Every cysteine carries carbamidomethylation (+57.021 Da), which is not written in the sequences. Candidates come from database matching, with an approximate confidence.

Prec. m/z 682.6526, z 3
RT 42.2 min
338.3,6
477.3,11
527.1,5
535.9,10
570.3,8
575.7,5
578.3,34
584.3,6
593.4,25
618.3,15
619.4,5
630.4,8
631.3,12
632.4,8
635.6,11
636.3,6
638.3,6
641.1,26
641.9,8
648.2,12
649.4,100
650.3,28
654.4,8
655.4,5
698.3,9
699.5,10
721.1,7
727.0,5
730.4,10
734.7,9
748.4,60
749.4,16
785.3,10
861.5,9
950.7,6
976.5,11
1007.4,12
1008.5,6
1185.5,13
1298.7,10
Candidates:
  KDYYQGNNSDIVATDSQK (confidence 99%)
Modified residues: none
Elemental formula: C86H132N24O34
Monoisotopic mass: 2044.9338 Da
Backbone bonds with an ion: 8 of 17
Measured neutral mass: 2044.936 Da
Order not shown by the fragments: K1-Y4, G6-S9, D15-K18
Annotated peaks:
477.3: y4
535.9: b9++
570.3: b4
578.3: y5
584.3: b10-H2O++
593.4: b10++
631.3: y6-H2O
649.4: y6
650.3: y6 M+1
698.3: b5
699.5: b12++
734.7: b13++
748.4: y7
749.4: y7 M+1
785.3: b14++
861.5: y8
976.5: y9
1185.5: b10
1298.7: b11

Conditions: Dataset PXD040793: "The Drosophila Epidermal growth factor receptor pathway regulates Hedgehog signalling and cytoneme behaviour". Sample organism: Drosophila melanogaster. Conditions of this sample: material: whole larvae; genotype: act-Gal4, Gal80ts > UAS-Ihog-RFP; treatment: RFP-Trap pull-down of Ihog-RFP; time: 18 h transgene expression; extract: RFP-Trap immunoprecipitate. Protein digestion was performed with trypsin. Run on LTQ Orbitrap Velos, fragmented with CID. Low-resolution MS/MS; allow 0.5 m/z on fragment masses.